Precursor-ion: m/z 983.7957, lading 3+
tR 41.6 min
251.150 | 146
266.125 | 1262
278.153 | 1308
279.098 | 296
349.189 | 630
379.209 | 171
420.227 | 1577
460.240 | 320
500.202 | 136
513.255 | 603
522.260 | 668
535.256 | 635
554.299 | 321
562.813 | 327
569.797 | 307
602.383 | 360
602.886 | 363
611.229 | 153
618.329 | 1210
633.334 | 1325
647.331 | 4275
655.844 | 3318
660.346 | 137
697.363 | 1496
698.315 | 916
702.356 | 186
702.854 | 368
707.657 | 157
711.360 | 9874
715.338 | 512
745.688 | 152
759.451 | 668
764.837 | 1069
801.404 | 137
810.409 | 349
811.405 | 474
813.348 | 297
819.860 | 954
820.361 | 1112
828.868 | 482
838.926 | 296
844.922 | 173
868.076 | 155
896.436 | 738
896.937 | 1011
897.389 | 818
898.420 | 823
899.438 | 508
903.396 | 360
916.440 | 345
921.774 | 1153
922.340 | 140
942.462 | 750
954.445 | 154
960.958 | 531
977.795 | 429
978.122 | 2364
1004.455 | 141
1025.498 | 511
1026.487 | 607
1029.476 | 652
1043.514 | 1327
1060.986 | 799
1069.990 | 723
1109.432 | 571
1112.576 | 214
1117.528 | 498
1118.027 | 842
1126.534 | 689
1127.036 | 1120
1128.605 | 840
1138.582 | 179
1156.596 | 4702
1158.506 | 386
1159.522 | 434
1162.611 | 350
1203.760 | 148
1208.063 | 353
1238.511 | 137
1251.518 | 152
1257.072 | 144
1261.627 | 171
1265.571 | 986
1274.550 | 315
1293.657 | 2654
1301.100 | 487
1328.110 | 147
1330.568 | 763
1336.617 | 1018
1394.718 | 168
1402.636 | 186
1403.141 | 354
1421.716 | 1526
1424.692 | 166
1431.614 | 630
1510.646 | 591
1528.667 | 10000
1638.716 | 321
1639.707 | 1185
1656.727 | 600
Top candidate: ADGSRVEGGITLHQPTGDEMSIYDAAMK (99%)
PTMs: none
Molecular formula: C123H197N35O45S2
Calculated mass: 2948.3644 Da
Precursor error: +0.3 ppm
Bonds covered: 19 of 27
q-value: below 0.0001
Protein: Aconitate hydratase (acnA, Q0K8F1)
Taxon: Cupriavidus necator
Measured neutral mass: 2948.365 Da
Residues the ladder does not order: A1-D2, G3-E7, G8-I10, M27-K28
Assignments:
- 251.150: internal LH
- 266.125: internal HQ
- 278.153: y2
- 279.098: internal YD
- 349.189: y3
- 379.209: internal LHQ
- 420.227: y4
- 500.202: internal PTGDE
- 513.255: b11-H2O 2+
- 522.260: b11 2+
- 535.256: y5
- 569.797: b12-H2O 2+
- 647.331: b13 2+
- 698.315: y6
- 702.356: b14-H2O 2+
- 702.854: b14-NH3 2+
- 711.360: b14 2+
- 715.338: b7
- 764.837: y14 2+
- 801.404: b16-H2O 2+
- 810.409: b16 2+
- 811.405: y7
- 819.860: y15-H2O 2+
- 820.361: y15-NH3 2+
- 828.868: y15 2+
- 838.926: b17 2+
- 896.436: b18 2+
- 896.937: b18 2+ M+1
- 897.389: y16 2+
- 921.774: y26 3+
- 942.462: b10
- 960.958: b19 2+
- 977.795: p-H2O 3+
- 978.122: p-NH3 3+
- 1004.455: y18 2+
- 1025.498: b11-H2O
- 1026.487: b20 2+
- 1029.476: y9
- 1043.514: b11
- 1069.990: b21 2+
- 1117.528: b22-H2O 2+
- 1118.027: y21 2+
- 1126.534: b22 2+
- 1127.036: b22 2+ M+1
- 1128.605: a12
- 1138.582: b12-H2O
- 1156.596: b12
- 1158.506: y10
- 1208.063: b23 2+
- 1257.072: b24-NH3 2+
- 1265.571: b24 2+
- 1293.657: b13
- 1301.100: b25 2+
- 1328.110: b26-NH3 2+
- 1330.568: y12
- 1336.617: b26 2+
- 1421.716: b14
- 1431.614: y13
- 1510.646: y14-H2O
- 1528.667: y14
- 1638.716: y15-H2O
- 1639.707: y15-NH3
- 1656.727: y15

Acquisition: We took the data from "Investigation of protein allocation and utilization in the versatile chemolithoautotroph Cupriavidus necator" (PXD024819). The sample analysed here came from Cupriavidus necator H16. Experimental condition: strain: H16 (DSM 428); genome: GCA_000009285.2; material: whole cells; setting: chemostat steady state; medium: minimal medium, ammonium limitation (fructose carbon source); dilution rate: 0.25 per hour. Protein cleavage by trypsin. Which instrument and fragmentation? Q Exactive HF and HCD.